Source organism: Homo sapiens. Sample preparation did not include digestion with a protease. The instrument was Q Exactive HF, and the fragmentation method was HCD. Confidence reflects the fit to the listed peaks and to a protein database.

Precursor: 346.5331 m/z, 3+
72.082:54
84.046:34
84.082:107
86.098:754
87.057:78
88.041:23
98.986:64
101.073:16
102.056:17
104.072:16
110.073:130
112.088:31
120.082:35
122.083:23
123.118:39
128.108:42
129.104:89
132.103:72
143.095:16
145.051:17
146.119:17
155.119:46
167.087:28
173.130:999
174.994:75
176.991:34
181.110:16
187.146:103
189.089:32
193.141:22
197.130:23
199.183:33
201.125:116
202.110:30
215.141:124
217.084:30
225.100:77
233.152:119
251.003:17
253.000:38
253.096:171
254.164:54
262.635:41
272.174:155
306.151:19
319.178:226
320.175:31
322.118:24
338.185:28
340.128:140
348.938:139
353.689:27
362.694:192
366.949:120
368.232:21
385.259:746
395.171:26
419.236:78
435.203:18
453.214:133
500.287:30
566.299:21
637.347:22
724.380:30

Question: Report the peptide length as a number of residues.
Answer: It has 9 residues.

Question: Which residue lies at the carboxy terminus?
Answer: Leucine or isoleucine, written L/I.

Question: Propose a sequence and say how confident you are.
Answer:
1) SLLSHDPRL (99%)

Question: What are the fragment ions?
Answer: imm. L/I 86.098, imm. D 88.041, imm. H 110.073, imm. R-NH3 112.088, y1 132.103, a2 173.130, b2 201.125, internal SH 225.100, internal HD 253.096, internal PR 254.164, y5^2+ 319.178, internal LSH-H2O 320.175, internal SHD-H2O 322.118, internal LSH 338.185, internal SHD 340.128, y6-H2O^2+ 353.689, y6^2+ 362.694, y3-NH3 368.232, y3 385.259, y7^2+ 419.236, internal LSHD 453.214, y4 500.287, y5 637.347, y6 724.380

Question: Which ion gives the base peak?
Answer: That's a2 at m/z 173.130, in other words the first 2 residues (SL), charge 1+, minus CO.